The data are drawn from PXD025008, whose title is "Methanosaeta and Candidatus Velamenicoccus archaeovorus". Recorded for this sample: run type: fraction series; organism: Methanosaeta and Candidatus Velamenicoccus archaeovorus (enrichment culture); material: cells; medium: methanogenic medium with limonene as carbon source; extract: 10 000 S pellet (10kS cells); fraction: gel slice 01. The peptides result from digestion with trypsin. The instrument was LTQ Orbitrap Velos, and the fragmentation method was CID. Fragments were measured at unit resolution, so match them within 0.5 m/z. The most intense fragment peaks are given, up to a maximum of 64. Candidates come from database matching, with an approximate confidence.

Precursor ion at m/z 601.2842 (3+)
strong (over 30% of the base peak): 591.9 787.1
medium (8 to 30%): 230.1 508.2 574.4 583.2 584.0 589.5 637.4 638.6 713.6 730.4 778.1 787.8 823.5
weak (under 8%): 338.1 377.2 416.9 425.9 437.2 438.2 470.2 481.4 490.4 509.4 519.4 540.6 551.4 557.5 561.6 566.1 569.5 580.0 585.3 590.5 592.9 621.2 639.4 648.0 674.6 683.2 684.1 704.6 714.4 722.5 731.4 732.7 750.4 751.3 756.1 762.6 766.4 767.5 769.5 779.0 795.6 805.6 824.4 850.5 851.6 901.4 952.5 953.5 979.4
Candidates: {"TKFPM[Oxidation]TQEGEEAVYR": "99%"}
Molecular formula: C78H120N20O27S; Precursor error: -2.5 ppm; Share of listed intensity explained: 51%; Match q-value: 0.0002; Neutral mass: 1800.831 Da; Order not shown by the fragments: T1-K2, P4-T6, Y14-R15
Explained peaks:
m/z 787.1: y13²⁺
m/z 713.6: y12²⁺
m/z 508.2: y4
m/z 583.2: b10²⁺
m/z 637.4: y5
m/z 823.5: y7
m/z 574.4: b10-H2O²⁺
m/z 230.1: b2
m/z 952.5: y8
m/z 437.2: y3
m/z 338.1: y2
m/z 509.4: y4 isotope
m/z 377.2: b3
m/z 824.4: y7 isotope
m/z 850.5: b7
m/z 766.4: y6
m/z 438.2: y3 isotope
m/z 979.4: b8
m/z 722.5: b6
m/z 953.5: y8 isotope